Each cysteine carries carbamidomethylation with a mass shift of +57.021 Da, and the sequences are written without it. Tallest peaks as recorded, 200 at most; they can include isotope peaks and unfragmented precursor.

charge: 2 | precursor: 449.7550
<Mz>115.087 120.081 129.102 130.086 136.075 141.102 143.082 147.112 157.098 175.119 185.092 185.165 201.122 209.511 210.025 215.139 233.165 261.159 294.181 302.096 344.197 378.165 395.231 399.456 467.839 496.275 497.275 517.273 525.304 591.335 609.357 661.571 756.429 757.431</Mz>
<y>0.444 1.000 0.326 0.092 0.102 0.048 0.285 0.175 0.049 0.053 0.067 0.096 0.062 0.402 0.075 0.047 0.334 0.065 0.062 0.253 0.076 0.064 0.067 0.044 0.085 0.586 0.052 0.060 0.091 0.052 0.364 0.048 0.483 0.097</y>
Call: AAFITTFK (almost certain)
PTMs: none | Calculated mass: 897.4960 Da | Mass error: -0.6 ppm | Intensity explained: 72% | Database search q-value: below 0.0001 | Source protein: Iron ABC transporter substrate-binding protein (BSQ49_09330, A0A3Q8CE20) | Protein positions: 222-229 | Species: Liquorilactobacillus hordei | Residues the ladder does not order: none
Peak identities:
m/z 147.112: y1+ +K
m/z 294.181: y2+ +F
m/z 395.231: y3+ +T
m/z 496.275: y4+ +T
m/z 609.357: y5+ +I
m/z 756.429: y6+ +F
m/z 143.082: b2+ +AA
m/z 129.102: y1-H2O+
m/z 130.086: y1-NH3+
m/z 115.087: a2+
m/z 215.139: int. IT
m/z 233.165: int. FI-CO
m/z 261.159: int. FI
m/z 120.081: imm F
m/z 497.275: y4+ isotope
m/z 757.431: y6+ isotope

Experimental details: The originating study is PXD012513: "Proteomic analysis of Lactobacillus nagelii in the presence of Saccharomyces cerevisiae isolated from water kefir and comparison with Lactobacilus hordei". Cultures TCA-precipitated, acetone washed, urea lysis with glass-bead disruption, DTT reduction, chloroacetamide alkylation, trypsin digestion, C18 desalting; nanoLC C18 120 min gradient on Q Exactive HF, data-dependent HCD, label-free. Sample details: organism: Liquorilactobacillus hordei; strain: TMW 1.1822; material: whole culture cells; treatment: none (single culture); time: 10 hour; medium: water kefir medium. Cleaved with trypsin. Fragment spectra were generated by HCD and measured on Q Exactive HF.